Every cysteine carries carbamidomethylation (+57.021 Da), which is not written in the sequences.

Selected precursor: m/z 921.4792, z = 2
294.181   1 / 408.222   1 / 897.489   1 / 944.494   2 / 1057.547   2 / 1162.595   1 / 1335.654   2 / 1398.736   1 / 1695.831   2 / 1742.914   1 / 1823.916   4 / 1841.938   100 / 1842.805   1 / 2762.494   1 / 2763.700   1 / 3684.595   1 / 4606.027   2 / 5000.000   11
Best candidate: GFLRPETAQGMFVNFK (90%)
Mods: none; Calculated monoisotopic mass: 1840.9294 Da; Share of listed intensity explained: 79%; Cleavages seen: 5 of 15; Neutral mass: 1840.944 Da; Residues the ladder does not order: G1-G10, M11-F12
Identified fragments: y2 (294.181); y3 (408.222); b10 (1057.547); b12 (1335.654); b15 (1695.831); parent (1841.938)

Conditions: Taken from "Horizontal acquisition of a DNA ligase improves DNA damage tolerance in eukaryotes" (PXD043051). Sample: Adineta vaga. Conditions of this sample: material: whole animal soluble protein extract. Protease for the digest: trypsin. For these measurements the instrument was timsTOF Pro.